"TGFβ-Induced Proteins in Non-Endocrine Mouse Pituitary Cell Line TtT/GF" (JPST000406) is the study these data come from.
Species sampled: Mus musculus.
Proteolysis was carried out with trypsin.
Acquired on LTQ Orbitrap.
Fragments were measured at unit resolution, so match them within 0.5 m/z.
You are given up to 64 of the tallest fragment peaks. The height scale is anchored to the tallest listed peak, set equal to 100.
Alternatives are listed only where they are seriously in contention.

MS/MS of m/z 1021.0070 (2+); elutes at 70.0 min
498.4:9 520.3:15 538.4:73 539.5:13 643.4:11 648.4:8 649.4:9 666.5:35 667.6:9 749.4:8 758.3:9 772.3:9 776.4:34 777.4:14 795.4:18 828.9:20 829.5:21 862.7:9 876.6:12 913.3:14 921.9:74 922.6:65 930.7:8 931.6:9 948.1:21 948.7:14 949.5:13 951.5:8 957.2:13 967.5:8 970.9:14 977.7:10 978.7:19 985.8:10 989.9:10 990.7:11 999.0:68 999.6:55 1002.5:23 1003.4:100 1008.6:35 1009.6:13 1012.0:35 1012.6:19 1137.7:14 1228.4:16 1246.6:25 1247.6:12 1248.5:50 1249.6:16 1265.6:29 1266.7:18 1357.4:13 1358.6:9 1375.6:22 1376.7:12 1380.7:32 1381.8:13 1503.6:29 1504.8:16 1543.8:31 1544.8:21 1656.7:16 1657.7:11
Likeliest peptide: TPWLYDQEGGVEKPFFK
Match probability: 0.99
Modifications: none
Formula: C98H137N21O27
Share of listed intensity explained: 54%
Bonds covered: 12 of 16
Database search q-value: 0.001
From protein: Pericentriolar material 1 protein (Pcm1, Q9R0L6)
Protein positions: 1206-1222
Organism: Mus musculus
Precursor neutral mass: 2039.999 Da
Order taken from the database: T1-P2, G10-V11, P14-F16
What each peak is: 921.9 (y15^2+), 538.4 (y4), 666.5 (y5), 1008.6 (y9), 1012.0 (prec-H2O^2+), 776.4 (b6), 1380.7 (y12), 1543.8 (y13), 1265.6 (y11), 1503.6 (b13), 1246.6 (b11), 1375.6 (b12), 1544.8 (y13 isotope), 948.1 (b16^2+), 828.9 (y14^2+), 1266.7 (y11 isotope), 795.4 (y6), 1656.7 (y14), 1504.8 (b13 isotope), 520.3 (y4-H2O), 1137.7 (y10), 1009.6 (y9 isotope), 1381.8 (y12 isotope), 539.5 (y4 isotope), 1376.7 (b12 isotope), 1247.6 (b11 isotope), 1657.7 (y14 isotope), 643.4 (b5-H2O), 667.6 (y5 isotope), 772.3 (y13^2+), 649.4 (y5-NH3), 498.4 (b4), 758.3 (b6-H2O), 648.4 (y5-H2O), 951.5 (y8)